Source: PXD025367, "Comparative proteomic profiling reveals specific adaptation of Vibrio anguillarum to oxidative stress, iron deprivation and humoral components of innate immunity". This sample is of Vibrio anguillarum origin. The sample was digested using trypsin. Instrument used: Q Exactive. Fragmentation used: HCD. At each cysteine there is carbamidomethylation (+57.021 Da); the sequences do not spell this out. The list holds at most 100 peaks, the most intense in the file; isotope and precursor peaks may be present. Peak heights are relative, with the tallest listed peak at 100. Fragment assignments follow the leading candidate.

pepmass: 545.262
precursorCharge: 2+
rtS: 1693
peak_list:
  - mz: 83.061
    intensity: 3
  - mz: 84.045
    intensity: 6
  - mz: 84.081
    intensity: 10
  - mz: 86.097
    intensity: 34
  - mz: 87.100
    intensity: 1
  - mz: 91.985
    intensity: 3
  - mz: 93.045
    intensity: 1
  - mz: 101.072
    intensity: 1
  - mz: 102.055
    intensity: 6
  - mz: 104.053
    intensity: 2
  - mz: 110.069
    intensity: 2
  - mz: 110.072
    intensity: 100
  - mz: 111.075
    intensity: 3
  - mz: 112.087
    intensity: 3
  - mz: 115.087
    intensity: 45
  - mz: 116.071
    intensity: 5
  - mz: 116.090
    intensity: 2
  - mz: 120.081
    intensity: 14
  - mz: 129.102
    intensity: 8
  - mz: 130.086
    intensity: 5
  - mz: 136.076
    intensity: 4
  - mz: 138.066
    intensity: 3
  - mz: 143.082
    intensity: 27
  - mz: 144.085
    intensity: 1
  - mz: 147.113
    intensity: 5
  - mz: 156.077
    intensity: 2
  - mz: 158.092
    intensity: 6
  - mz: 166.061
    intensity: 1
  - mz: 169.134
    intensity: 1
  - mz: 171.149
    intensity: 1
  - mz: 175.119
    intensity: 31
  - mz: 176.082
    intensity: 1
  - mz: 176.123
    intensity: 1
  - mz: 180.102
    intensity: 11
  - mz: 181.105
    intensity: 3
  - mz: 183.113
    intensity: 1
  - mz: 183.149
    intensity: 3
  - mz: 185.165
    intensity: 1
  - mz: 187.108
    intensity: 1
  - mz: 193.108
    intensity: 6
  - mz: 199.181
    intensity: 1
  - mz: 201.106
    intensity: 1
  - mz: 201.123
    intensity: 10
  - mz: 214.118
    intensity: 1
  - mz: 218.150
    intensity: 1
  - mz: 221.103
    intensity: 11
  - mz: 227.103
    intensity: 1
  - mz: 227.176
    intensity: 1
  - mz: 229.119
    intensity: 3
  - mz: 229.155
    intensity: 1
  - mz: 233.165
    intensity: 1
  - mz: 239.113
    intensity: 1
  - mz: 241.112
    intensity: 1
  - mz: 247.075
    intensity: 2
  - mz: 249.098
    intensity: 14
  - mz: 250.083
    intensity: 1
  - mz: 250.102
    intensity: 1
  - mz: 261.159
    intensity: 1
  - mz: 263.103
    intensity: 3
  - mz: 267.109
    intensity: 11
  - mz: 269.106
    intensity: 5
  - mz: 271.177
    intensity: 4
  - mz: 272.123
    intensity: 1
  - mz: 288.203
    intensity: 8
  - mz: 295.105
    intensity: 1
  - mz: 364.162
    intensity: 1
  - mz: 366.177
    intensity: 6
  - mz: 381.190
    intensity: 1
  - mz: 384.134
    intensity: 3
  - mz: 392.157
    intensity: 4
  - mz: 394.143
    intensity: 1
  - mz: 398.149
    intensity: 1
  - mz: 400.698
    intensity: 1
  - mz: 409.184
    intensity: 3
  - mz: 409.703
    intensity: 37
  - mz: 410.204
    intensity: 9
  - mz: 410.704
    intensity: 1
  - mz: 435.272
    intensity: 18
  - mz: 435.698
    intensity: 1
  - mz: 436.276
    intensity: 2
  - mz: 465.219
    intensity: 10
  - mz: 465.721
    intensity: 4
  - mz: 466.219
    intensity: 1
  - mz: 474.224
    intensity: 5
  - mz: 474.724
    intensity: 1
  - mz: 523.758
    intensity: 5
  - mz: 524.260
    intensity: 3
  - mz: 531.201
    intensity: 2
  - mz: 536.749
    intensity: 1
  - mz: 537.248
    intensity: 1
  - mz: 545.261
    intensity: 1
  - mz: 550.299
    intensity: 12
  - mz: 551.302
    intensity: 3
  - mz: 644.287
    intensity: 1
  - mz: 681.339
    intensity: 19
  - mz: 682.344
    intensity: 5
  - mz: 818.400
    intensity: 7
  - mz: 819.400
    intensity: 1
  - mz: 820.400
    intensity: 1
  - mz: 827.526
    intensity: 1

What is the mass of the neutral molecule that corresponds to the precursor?
It comes to 1088.509 Da, via (m/z − 1.00728) × 2.

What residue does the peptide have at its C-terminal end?
R, arginine.

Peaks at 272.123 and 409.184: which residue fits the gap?
The difference is 137.061, which corresponds to histidine (H), residue mass 137.059.

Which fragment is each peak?
mz,ion
84.05,E-H2O immonium
86.10,L/I immonium
87.10,L/I immonium 13C
102.06,E immonium
104.05,M immonium
110.07,H immonium
111.08,H immonium 13C
112.09,R-NH3 immonium
115.09,a1+
116.09,a1+ 13C
120.08,F immonium
143.08,b1+
144.09,b1+ 13C
158.09,y1-NH3+
175.12,y1+
176.12,y1+ 13C
233.17,int FI-CO
239.11,int EH-CO
241.11,int HM-CO
247.08,int MD
249.10,int EH-H2O
250.10,int EH-H2O 13C
261.16,int FI
263.10,int DF
267.11,int EH
269.11,int HM
271.18,y2-NH3+
272.12,b2+
288.20,y2+
381.19,a3+
384.13,int HMD
394.14,int MDF
398.15,int EHM
400.70,y6-H2O++
409.18,b3+
409.70,y6++
410.20,y6++ 13C
410.70,y6++ 13C2
435.27,y3+
436.28,y3+ 13C
465.22,y7-H2O++
465.72,y7-H2O++ 13C
466.22,y7-H2O++ 13C2
474.22,y7++
474.72,y7++ 13C
531.20,int HMDF
536.75,parent-NH3++
537.25,parent-NH3++ 13C
545.26,parent++
550.30,y4+
551.30,y4+ 13C
681.34,y5+
682.34,y5+ 13C
818.40,y6+
819.40,y6+ 13C
820.40,y6+ 13C2

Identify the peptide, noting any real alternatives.
- [+43.0058]-VEHMDFIR (90%)

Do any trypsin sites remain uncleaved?
There are none.